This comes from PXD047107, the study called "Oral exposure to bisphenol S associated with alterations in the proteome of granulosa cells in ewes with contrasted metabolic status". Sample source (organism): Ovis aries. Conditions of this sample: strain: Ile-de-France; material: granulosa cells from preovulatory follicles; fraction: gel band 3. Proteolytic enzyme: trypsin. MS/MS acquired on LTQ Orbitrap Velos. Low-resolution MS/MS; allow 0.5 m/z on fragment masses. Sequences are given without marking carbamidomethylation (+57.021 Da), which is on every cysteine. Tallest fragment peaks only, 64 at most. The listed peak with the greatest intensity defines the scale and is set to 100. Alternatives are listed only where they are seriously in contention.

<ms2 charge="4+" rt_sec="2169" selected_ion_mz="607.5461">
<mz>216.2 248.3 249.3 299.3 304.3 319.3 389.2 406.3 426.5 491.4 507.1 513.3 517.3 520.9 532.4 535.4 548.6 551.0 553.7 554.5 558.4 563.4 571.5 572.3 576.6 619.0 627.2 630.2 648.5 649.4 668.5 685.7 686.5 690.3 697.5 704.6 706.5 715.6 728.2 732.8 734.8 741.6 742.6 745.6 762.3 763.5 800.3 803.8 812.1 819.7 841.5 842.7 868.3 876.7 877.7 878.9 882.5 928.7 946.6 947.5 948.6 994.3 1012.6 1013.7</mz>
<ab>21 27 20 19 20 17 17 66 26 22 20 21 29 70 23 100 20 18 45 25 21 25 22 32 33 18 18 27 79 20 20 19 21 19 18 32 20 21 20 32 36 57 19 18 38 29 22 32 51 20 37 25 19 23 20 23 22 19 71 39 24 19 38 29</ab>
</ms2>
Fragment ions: 248.3 y2 +TK, 319.3 y3 +A, 406.3 y4 +S, 535.4 y5 +E, 648.5 y6 +I, 762.3 y7 +N, 946.6 y9 +PS, 630.2 y12^2 +PSK, 819.7 y15^2 +PD[Cation:Ca]E, 876.7 y16^2 +N, 426.5 b4, 513.3 b5 +S, 520.9 b9^2, 741.6 b13^2, 517.3 y5-H2O, 928.7 y9-H2O, 649.4 y6 M+1, 947.5 y9 M+1
Proposed sequence: AIKISYNPDEPSKPSNIESATK with a calcium ion in place of two protons (+37.947 Da); the site is not settled
Confidence in the match: probable